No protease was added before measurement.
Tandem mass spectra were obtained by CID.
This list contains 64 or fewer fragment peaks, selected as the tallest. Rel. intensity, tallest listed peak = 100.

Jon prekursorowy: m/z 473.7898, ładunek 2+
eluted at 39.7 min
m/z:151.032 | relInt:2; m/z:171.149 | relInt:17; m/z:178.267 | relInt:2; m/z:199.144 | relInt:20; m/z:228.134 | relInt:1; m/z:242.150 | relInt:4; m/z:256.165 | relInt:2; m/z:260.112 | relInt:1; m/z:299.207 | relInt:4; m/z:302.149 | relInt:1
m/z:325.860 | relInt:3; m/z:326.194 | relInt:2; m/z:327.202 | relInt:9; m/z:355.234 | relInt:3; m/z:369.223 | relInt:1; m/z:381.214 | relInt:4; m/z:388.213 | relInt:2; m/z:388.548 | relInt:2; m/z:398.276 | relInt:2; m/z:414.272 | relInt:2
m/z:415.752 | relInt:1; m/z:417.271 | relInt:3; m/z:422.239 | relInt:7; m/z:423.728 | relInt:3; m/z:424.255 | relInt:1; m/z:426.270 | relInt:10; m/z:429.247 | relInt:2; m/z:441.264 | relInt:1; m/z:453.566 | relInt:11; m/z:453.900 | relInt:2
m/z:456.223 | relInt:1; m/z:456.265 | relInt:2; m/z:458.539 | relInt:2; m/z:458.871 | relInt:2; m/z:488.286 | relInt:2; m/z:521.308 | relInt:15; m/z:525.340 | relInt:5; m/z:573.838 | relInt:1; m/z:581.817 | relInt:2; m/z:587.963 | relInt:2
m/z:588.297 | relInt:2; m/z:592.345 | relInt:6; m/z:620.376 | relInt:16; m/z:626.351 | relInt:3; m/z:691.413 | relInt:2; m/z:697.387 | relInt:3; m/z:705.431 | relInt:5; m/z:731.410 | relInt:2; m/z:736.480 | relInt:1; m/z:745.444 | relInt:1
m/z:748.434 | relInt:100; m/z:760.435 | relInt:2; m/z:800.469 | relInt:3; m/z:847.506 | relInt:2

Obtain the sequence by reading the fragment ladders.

Precursor m/z 473.7898 at 2+ works out to 945.565 Da neutral mass.

From the C-terminus, the y series, with water plus one proton (19.018) as its origin:
y? 422.239: +403.221 = a gap, not read here
y? 521.308: +99.069 = V
y? 620.376: +99.068 = V
y? 691.413: +71.037 = A
y? 748.434: +57.021 = G
y? 847.506: +99.072 = V
End of the y ladder to MH+: 99.07 = V

b series, read from the N-terminus, starting from a proton (1.007):
b2 199.144: +198.137 = a gap consistent with V + V
b3 256.165: +57.021 = G
b4 327.202: +71.037 = A
b5 426.270: +99.068 = V
b6 525.340: +99.070 = V
b8 800.469: +275.129 = a gap (could be F + Q, or K + M(+15.99), in either order)
From the final b ion to the full peptide (MH+, water subtracted): 128.09 = K

What the steps support is VVGAVV[275.129 Da]K; they leave the rest open.

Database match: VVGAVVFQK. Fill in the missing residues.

275.129 = FQ (calculated 275.127)
Calculated mass 945.565 Da; observed 945.565 Da.

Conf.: 99%
Assigned peaks: 171.149: a2+ | 199.144: b2+ | 228.134: int VGA | 256.165: b3+ | 299.207: a4+ | 327.202: b4+ | 398.276: a5+ | 422.239: y3+ | 424.255: y8++ | 426.270: b5+ | 521.308: y4+ | 525.340: b6+ | 620.376: y5+ | 691.413: y6+ | 731.410: y7-NH3+ | 748.434: y7+ | 800.469: b8+ | 847.506: y8+